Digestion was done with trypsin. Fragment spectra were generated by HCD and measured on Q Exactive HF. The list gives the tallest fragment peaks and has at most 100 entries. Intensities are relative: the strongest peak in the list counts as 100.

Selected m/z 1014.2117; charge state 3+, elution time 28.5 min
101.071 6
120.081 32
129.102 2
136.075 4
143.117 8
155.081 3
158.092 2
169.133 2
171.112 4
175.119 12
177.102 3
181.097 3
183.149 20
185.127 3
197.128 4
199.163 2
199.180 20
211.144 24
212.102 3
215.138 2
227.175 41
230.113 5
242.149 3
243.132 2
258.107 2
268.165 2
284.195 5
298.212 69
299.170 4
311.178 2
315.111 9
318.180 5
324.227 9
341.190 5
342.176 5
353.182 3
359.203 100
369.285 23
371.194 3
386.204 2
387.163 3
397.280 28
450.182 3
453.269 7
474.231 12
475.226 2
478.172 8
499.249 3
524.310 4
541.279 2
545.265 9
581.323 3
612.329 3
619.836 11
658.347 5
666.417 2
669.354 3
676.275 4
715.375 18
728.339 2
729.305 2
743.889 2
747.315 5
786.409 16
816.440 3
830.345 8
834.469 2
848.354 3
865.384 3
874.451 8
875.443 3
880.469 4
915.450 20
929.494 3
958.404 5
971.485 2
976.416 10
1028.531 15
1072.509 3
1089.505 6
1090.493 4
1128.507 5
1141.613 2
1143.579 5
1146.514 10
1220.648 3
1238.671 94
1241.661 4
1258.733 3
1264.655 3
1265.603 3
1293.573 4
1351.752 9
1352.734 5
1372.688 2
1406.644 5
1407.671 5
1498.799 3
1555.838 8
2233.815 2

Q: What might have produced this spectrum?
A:
1) LIAVPGC[Carbamidomethyl]YPTATQLGFLPLLEAGLADPSR (confidence 99%)

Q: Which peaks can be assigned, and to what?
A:
- y1, 175.119
- y3, 359.203
- y4, 474.231
- y5, 545.265
- y6, 658.347
- y7, 715.375
- y8, 786.409
- y9, 915.450
- y10, 1028.531
- y11, 1141.613
- y12, 1238.671
- y12(2+), 619.836
- y13, 1351.752
- y14, 1498.799
- y15, 1555.838
- b2, 227.175
- b3, 298.212
- b4, 397.280
- b8, 874.451
- b9, 971.485
- b11, 1143.579
- b13, 1372.688
- y1-NH3, 158.092
- y3-H2O, 341.190
- y3-NH3, 342.176
- y12-H2O, 1220.648
- a2, 199.180
- a4, 369.285
- int AV-CO, 143.117
- int PG, 155.081
- int VP-CO, 169.133
- int AV, 171.112
- int LP-CO, 183.149
- int IA, 185.127
- int VP, 197.128
- int LP, 211.144
- int TQ-H2O, 212.102
- int LE-CO, 215.138
- int TQ, 230.113
- int QL, 242.149
- int LE, 243.132
- int EAG, 258.107
- int AVP, 268.165
- int IAV, 284.195
- int QLG, 299.170
- int PGC[Carbamidomethyl], 315.111
- int LGF, 318.180
- int LPL, 324.227
- int PTAT, 371.194
- int PLLE, 453.269
- int PGC[Carbamidomethyl]Y, 478.172
- int PTATQ, 499.249
- int PLLEA, 524.310
- int PLLEAG, 581.323
- int PTATQL, 612.329
- int PGC[Carbamidomethyl]YPT, 676.275
- imm Q, 101.071
- imm F, 120.081
- imm Y, 136.075

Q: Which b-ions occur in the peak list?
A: b2, b3, b4, b8, b9, b11 and b13.

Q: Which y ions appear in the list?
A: y1, y3, y4, y5, y6, y7, y8, y9, y10, y11, y12, y13, y14 and y15.